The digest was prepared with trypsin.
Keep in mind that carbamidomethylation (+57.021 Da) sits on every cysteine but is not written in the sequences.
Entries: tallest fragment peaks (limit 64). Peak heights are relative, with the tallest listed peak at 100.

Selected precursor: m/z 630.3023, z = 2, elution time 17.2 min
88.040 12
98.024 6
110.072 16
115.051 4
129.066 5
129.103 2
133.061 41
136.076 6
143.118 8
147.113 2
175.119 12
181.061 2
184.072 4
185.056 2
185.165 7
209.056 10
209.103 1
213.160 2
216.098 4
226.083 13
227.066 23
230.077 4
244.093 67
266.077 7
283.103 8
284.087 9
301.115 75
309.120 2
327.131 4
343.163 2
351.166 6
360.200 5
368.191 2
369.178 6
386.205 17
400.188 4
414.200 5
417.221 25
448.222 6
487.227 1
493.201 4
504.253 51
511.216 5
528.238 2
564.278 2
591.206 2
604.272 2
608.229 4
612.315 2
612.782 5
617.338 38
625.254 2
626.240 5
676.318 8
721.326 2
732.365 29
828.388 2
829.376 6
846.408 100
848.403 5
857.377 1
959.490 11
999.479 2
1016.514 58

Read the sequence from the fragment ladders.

Precursor record: m/z 630.3023 | charge 2+ | neutral mass 1258.590 Da.

The y-ion series, read from the C-terminus, with a start of 19.018 (water plus a proton):
y1 175.119: +156.101 = R
y3 360.200: +185.081 = a gap that fits A + N, or G + Q (order open)
y4 417.221: +57.021 = G
y5 504.253: +87.032 = S
y6 617.338: +113.085 = L/I
y7 732.365: +115.027 = D
y8 846.408: +114.043 = N
y9 959.490: +113.082 = L/I
y10 1016.514: +57.024 = G
MH+ minus the last y ion: 243.08 = a gap that fits D + Q, or E + N, or G + W (order open)

For the b series, read from the N-terminus and start from a proton (1.007):
b2 244.093: +243.086 = a gap that fits D + Q, or E + N, or G + W (order open)
b3 301.115: +57.022 = G
b4 414.200: +113.085 = L/I
b5 528.238: +114.038 = N

These steps get as far as <gap 243.086>GLNDLSG<gap 185.081>R, leaving the gaps open. Any L could be I.

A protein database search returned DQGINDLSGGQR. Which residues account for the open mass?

243.086: DQ, 243.086 by calculation
185.081: GQ, 185.080 by calculation
Whole peptide: calculated 1258.590 Da, measured 1258.590.

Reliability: almost certain
Ion assignments:
y1	175.12
y3	360.20
y4	417.22
y5	504.25
y6	617.34
y7	732.37
y8	846.41
y9	959.49
y10	1016.51
b2	244.09
b3	301.12
b4	414.20
b5	528.24
y5-NH3	487.23
y8-NH3	829.38
y10-NH3	999.48
y11-NH3++	564.28
b2-H2O	226.08
b2-NH3	227.07
b3-H2O	283.10
b3-NH3	284.09
b5-NH3	511.22
b6-H2O	625.25
b6-NH3	626.24
a1	88.04
a2	216.10
a4	386.21
internal-GG	115.05
internal-ND	230.08
internal-IND	343.16